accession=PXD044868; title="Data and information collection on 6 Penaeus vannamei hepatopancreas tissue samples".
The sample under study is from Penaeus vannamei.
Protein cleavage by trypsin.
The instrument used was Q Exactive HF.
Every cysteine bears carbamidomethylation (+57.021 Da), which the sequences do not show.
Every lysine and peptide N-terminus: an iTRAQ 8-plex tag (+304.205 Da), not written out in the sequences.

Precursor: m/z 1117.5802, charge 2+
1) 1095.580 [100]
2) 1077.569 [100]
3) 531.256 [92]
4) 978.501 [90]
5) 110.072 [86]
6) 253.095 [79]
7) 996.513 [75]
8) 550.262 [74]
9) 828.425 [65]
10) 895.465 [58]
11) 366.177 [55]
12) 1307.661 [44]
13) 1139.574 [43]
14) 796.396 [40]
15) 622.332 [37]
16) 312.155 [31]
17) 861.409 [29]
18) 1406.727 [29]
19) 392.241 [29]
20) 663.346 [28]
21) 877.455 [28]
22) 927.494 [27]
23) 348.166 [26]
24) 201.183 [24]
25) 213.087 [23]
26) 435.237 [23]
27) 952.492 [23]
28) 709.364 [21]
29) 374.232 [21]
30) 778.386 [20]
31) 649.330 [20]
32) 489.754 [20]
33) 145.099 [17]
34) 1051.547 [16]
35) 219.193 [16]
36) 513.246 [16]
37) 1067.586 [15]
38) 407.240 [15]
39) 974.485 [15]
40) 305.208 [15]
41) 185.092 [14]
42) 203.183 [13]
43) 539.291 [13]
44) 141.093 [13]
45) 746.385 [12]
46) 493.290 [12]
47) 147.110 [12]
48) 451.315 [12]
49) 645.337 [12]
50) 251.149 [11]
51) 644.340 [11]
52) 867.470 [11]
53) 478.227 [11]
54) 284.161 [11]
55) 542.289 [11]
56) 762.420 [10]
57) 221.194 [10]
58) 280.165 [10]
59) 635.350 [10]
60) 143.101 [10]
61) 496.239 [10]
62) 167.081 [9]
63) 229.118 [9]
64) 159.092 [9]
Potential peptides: {"STESSVTVPDVPSIHDLF": "near certain"}
Formula: C92[13C]7H156N23[15N]O34; Precursor error: +1.7 ppm; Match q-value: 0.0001; Precursor neutral mass: 2233.146 Da; Cleavage: one end was not made by the enzyme
Ion assignments:
- y4, 531.26
- y5, 644.34
- y7, 828.43
- y8, 927.49
- y10, 1139.57
- b1, 392.24
- b2, 493.29
- b3, 622.33
- b4, 709.36
- b5, 796.40
- b6, 895.47
- b7, 996.51
- b8, 1095.58
- b10, 1307.66
- b11, 1406.73
- b16++, 978.50
- y4-H2O, 513.25
- b5-H2O, 778.39
- b6-H2O, 877.46
- b8-H2O, 1077.57
- a6, 867.47
- a8, 1067.59
- internal PS-H2O, 167.08
- internal PS, 185.09
- internal PD, 213.09
- internal DL, 229.12
- internal IH, 251.15
- internal HD, 253.10
- internal VPS, 284.16
- internal VPD, 312.16
- internal IHD, 366.18
- internal PSIH, 435.24
- internal PDVPS, 496.24
- internal PSIHD, 550.26
- internal PSIHDL, 663.35
- immonium H, 110.07